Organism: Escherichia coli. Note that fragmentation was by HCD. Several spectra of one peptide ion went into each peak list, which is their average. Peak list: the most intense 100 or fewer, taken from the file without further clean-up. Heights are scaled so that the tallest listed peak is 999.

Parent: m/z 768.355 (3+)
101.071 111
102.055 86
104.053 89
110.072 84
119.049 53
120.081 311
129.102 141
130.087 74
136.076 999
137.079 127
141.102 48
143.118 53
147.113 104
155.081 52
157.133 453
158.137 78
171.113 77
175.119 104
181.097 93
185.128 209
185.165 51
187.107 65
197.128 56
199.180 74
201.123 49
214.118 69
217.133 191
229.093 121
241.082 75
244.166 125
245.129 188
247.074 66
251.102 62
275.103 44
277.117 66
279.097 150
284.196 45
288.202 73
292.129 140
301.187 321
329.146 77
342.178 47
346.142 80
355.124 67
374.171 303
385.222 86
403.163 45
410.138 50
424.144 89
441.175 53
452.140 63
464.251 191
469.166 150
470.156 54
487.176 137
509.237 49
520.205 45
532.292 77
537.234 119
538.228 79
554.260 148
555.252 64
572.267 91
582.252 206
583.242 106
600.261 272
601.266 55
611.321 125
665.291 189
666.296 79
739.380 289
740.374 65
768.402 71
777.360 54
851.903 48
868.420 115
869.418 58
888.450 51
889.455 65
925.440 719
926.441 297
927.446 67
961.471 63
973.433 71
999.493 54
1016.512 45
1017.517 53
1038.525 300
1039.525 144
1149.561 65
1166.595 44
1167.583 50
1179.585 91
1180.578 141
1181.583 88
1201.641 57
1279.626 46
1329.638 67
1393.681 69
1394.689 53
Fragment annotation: 102.055 is a1 | 120.081 is immonium F | 129.102 is y1-H2O | 130.087 is y1-NH3 | 136.076 is immonium Y | 137.079 is immonium Y M+1 | 143.118 is LG-CO internal | 147.113 is y1 | 155.081 is GP internal | 171.113 is LG internal | 217.133 is PF-CO internal | 229.093 is NN internal | 241.082 is b2-H2O | 244.166 is y2 | 245.129 is PF internal | 277.117 is FE internal | 301.187 is y3 | 342.178 is NNI internal | 355.124 is b3-H2O | 374.171 is PFE internal | 464.251 is y4 | 469.166 is b4-H2O | 470.156 is b4-NH3 | 487.176 is b4 | 537.234 is PFEY internal | 538.228 is PFEY internal M+1 | 572.267 is a5 | 582.252 is b5-H2O | 583.242 is b5-NH3 | 600.261 is b5 | 601.266 is b5 M+1 | 611.321 is y5 | 739.380 is y7 | 740.374 is y7 M+1 | 868.420 is y8 | 869.418 is y8 M+1 | 925.440 is y9 | 926.441 is y9 M+1 | 927.446 is y9 M+2 | 973.433 is b8 | 1038.525 is y10 | 1039.525 is y10 M+1 | 1149.561 is y11-H2O | 1167.583 is y11
Proposed sequence: EENNIPFEYQ[Deamidated]LGEGAFYGPK
Probability correct: 0.95
Close rivals: nothing close
PTMs: deamidation on Q10
Chemical formula: C106H147N23O35
Theoretical neutral mass: 2302.0430 Da
Explained intensity: 61%
Bond coverage: 13 of 19
From protein: Threonine--tRNA ligase (thrS, P0A8M3)
Residues the ladder does not order: E1-N4, P6-E8, G14-A15